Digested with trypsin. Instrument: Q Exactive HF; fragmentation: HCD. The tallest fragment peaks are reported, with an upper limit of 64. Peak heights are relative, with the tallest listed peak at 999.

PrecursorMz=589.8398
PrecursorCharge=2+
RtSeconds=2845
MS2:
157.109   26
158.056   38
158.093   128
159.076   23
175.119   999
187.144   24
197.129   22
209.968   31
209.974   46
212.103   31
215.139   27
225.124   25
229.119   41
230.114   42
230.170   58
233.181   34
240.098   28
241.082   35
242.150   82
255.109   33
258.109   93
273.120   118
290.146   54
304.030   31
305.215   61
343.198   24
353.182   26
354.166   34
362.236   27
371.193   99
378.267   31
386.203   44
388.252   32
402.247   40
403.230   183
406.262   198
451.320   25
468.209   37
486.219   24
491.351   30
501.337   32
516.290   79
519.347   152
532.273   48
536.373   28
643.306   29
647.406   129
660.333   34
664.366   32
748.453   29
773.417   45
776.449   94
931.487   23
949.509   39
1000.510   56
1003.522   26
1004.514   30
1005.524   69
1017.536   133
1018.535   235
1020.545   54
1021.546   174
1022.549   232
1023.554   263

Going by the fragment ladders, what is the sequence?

Charge 2+ and m/z 589.8398 put the neutral mass of the precursor at 1177.665 Da.

For the y series, read from the C-terminus and start from water plus a proton (19.018):
y1 175.119: +156.101 = R
y2 290.146: +115.027 = D
y3 403.230: +113.084 = L/I
y4 532.273: +129.043 = E
y5 660.333: +128.060 = Q
y6 773.417: +113.084 = L/I
Going from the last y ion to the whole peptide (MH+): 405.26 = T with the terminal +304.21

The b-ion series, read from the N-terminus, with a start of 1.007 (one proton):
b1 406.262: +405.255 = T with the terminal +304.21
b2 519.347: +113.085 = L/I
b3 647.406: +128.059 = Q
b4 776.449: +129.043 = E
What remains between the final b ion and the whole peptide (MH+, less water)? 384.21 = an open gap

The peptide assignment is [TMTpro]-TIQELDR, for which the calculated mass is 1177.663 Da. These steps cannot tell L from I.

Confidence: confident
Marked peaks: 157.109 -> y1-H2O, 158.093 -> y1-NH3, 175.119 -> y1, 229.119 -> internal LD, 230.114 -> internal QE-CO, 240.098 -> internal QE-H2O, 242.150 -> internal IQ, 258.109 -> internal QE, 273.120 -> y2-NH3, 290.146 -> y2, 305.215 -> whole tag, 353.182 -> internal IQE-H2O, 371.193 -> internal IQE, 378.267 -> a1, 386.203 -> y3-NH3, 403.230 -> y3, 406.262 -> b1, 486.219 -> internal QELD, 491.351 -> a2, 501.337 -> b2-H2O, 519.347 -> b2, 532.273 -> y4, 643.306 -> y5-NH3, 647.406 -> b3, 660.333 -> y5, 748.453 -> a4, 773.417 -> y6, 776.449 -> b4